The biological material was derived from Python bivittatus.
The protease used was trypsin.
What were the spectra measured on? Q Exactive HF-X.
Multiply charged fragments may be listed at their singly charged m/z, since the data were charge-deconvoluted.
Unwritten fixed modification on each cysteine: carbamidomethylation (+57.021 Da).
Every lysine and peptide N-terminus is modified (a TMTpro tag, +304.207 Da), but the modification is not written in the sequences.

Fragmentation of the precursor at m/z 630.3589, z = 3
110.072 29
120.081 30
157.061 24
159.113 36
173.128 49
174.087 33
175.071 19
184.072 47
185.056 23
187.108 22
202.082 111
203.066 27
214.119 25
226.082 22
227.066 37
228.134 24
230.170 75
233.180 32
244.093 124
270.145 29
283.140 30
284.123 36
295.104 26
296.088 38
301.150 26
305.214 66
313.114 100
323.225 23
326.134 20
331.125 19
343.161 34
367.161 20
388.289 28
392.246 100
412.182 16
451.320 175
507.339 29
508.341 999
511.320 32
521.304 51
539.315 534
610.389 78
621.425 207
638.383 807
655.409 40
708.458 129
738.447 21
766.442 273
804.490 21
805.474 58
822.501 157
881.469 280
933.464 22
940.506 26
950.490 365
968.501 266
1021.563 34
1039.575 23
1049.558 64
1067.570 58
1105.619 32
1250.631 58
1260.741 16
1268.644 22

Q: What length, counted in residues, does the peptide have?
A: 12 amino acid residues.

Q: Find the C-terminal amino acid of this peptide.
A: K = lysine.

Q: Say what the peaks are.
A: 451.320 y1 +K | 508.341 y2 +G | 621.425 y3 +L | 708.458 y4 +S | 822.501 y5 +N | 392.246 b1 +S | 539.315 b2 +F | 638.383 b3 +V | 766.442 b4 +Q | 881.469 b5 +D | 968.501 b6 +S | 1067.570 b7 +V | 1268.644 b9 +NS | 804.490 y5-H2O | 805.474 y5-NH3 | 1105.619 y8-H2O | 521.304 b2-H2O | 950.490 b6-H2O | 1049.558 b7-H2O | 1250.631 b9-H2O | 511.320 a2 | 610.389 a3 | 738.447 a4 | 940.506 a6 | 1039.575 a7 | 159.113 internal SV-CO | 174.087 internal NS-CO | 175.071 internal DS-CO | 184.072 internal NS-H2O | 185.056 internal DS-H2O | 187.108 internal SV | 202.082 internal NS | 203.066 internal DS | 214.119 internal VN | 228.134 internal VQ | 244.093 internal QD | 283.140 internal SVN-H2O | 301.150 internal SVN | 313.114 internal QDS-H2O | 331.125 internal QDS | 343.161 internal VQD | 120.081 immonium F | 305.214 whole tag

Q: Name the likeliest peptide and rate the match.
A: SFVQDSVNSLGK
Reliability: confident

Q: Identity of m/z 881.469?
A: That peak, m/z 881.469, is b5: the first 5 residues (SFVQD), charge 1+.

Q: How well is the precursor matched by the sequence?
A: The m/z should be 630.3590 in theory, so the error is -0.1 ppm.